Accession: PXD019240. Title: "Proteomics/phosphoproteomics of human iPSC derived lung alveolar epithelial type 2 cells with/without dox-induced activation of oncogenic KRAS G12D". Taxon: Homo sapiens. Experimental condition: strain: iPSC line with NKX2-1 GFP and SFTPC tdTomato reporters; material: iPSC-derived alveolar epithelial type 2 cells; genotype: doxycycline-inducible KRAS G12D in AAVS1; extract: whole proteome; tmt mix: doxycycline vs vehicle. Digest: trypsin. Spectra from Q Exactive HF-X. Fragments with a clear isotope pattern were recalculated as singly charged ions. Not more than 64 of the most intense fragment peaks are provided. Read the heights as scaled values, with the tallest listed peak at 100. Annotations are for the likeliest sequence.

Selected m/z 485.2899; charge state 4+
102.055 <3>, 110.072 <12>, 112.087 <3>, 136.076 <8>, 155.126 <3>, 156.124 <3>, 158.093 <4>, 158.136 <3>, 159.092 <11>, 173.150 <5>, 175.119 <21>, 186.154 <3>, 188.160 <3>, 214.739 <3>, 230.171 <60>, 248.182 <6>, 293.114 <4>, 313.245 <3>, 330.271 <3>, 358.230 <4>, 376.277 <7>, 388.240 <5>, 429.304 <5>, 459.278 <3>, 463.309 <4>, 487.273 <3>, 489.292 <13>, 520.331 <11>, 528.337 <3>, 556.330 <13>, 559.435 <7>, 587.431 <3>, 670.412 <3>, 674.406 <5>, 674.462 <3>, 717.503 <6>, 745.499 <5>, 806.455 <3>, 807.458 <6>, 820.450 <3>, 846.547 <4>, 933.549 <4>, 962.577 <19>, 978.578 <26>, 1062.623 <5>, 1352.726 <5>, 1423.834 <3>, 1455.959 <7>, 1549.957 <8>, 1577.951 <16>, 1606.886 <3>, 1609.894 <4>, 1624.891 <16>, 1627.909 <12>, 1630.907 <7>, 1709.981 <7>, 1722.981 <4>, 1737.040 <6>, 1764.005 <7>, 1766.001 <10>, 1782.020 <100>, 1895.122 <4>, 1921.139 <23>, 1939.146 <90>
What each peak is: 112.09 [Imm-R-NH3]; 158.09 [y1-NH3]; 159.09 [Imm-W]; 175.12 [y1]; 230.17 [whole tag]; 489.29 [y6^2]; 559.44 [a1]; 587.43 [b1]; 674.46 [b2]; 717.50 [a3]; 745.50 [b3]; 846.55 [b4]; 1062.62 [b6]; 1549.96 [a9]; 1577.95 [b9]
What it could be:
* (tmt)-K(tmt)SATDTSAK(tmt)WR | 99%
Mods: a TMT 6/10/11-plex tag on the N-terminus, a TMT 6/10/11-plex tag on K1 and a TMT 6/10/11-plex tag on K9 | Molecular formula: C77[13C]12H147N20[15N]3O24 | Theoretical neutral mass: 1937.1303 Da | Error: +0.1 ppm | Intensity explained: 26% | Bond coverage: 8 of 10 | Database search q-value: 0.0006 | Order not fixed by the main ion series: S7-K9